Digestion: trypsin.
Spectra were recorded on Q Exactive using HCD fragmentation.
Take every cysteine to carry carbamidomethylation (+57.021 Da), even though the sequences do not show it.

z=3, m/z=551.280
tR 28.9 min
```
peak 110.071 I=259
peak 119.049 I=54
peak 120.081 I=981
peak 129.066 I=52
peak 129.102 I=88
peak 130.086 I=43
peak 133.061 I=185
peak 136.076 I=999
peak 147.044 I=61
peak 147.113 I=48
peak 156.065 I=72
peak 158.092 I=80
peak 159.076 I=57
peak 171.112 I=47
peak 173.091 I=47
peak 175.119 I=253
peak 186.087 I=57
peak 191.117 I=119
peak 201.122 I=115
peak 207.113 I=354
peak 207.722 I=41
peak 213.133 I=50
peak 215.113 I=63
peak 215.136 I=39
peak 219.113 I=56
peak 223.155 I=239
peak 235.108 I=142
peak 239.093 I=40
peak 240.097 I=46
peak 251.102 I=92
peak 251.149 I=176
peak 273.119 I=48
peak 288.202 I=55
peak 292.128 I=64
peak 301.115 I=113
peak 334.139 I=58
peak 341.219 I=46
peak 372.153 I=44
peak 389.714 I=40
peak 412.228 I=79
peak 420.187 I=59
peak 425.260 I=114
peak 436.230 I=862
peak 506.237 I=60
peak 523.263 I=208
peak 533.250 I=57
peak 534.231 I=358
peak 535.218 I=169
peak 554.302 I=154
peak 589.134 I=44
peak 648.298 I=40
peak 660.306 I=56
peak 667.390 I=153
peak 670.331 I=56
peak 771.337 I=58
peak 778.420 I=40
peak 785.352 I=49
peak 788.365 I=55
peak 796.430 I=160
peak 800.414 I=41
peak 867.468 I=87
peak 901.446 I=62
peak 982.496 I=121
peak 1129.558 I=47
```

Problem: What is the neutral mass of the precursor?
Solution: Multiplying (m/z − 1.00728) by 3 gives a neutral mass of 1650.818 Da.

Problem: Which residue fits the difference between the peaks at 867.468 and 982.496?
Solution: It works out to 115.028, which fits asparagine (N) with deamidation (residue mass 115.027).

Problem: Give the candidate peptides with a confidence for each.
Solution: HISGQFN(+0.98)AELEHIR, probability 0.99

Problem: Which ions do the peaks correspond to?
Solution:
175.119: y1
288.202: y2
425.260: y3
213.133: y3++
554.302: y4
667.390: y5
796.430: y6
867.468: y7
982.496: y8
1129.558: y9
251.149: b2
523.263: b5
670.331: b6
785.352: b7
158.092: y1-NH3
778.420: y6-H2O
389.714: y6-H2O++
506.237: b5-NH3
420.187: b8-NH3++
223.155: a2
273.119: internal SGQ
334.139: internal FN(+0.98)A
110.071: H immonium
120.081: F immonium

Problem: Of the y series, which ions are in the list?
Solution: y1, y2, y3, y4, y5, y6, y7, y8 and y9.

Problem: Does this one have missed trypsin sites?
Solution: It has none.

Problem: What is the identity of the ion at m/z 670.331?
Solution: The identity of the m/z 670.331 peak is b6: the first 6 residues (HISGQF), charge 1+.